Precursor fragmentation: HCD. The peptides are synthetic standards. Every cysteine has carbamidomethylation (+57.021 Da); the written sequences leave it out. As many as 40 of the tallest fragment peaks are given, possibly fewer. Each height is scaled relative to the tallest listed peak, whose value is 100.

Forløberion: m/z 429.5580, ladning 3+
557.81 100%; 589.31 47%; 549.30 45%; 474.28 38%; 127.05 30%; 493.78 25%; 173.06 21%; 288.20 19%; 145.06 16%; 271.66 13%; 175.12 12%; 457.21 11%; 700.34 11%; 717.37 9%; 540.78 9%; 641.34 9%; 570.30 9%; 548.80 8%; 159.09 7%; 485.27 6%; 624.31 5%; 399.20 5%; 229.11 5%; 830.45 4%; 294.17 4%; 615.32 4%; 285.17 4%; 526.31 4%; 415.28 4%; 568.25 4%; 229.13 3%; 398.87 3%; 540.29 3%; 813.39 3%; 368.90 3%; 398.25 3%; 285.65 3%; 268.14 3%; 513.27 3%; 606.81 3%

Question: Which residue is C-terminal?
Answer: Arginine, R.

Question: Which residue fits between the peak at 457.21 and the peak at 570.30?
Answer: The spacing of 113.09 matches leucine or isoleucine (L/I), whose residue mass is 113.08.

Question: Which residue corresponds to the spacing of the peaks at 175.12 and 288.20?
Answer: The gap equals 113.08 and corresponds to leucine or isoleucine (L/I), which has a residue mass of 113.08.

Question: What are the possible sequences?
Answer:
  GDQRLQDWLR	0.99

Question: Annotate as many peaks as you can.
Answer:
m/z 175.12: y1
m/z 288.20: y2
m/z 474.28: y3
m/z 589.31: y4
m/z 717.37: y5
m/z 830.45: y6
m/z 493.78: y7^2
m/z 557.81: y8^2
m/z 615.32: y9^2
m/z 173.06: b2
m/z 457.21: b4
m/z 229.11: b4^2
m/z 570.30: b5
m/z 285.65: b5^2
m/z 813.39: b7
m/z 229.13: y3-17^2
m/z 700.34: y5-17
m/z 485.27: y7-17^2
m/z 548.80: y8-18^2
m/z 549.30: y8-17^2
m/z 606.81: y9-17^2
m/z 145.06: a2
m/z 285.17: int QR
m/z 398.25: int QRL
m/z 526.31: int QRLQ
m/z 159.09: imm. W

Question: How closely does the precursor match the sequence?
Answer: The error is -0.4 ppm relative to the theoretical m/z of 429.5582.

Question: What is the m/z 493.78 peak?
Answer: The ion at m/z 493.78 is y7^2, corresponding to the last 7 residues (RLQDWLR), charge 2+.

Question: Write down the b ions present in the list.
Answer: b2, b4, b5 and b7.